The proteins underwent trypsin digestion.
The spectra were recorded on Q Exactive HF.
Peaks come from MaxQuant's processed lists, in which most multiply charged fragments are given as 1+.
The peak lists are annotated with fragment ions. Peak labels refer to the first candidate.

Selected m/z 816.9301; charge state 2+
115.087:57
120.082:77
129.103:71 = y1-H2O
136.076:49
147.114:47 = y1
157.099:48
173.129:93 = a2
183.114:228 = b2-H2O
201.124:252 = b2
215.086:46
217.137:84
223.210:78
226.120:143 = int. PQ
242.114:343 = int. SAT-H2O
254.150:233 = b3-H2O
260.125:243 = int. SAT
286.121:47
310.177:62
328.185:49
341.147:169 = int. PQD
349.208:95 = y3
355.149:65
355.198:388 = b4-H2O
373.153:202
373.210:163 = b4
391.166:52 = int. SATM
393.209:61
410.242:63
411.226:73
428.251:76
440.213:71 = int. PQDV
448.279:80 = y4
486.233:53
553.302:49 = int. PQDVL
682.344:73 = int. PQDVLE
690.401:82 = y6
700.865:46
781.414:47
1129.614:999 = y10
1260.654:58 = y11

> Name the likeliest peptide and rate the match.
  LSATMPQDVLEVTTK (confidence 0.99)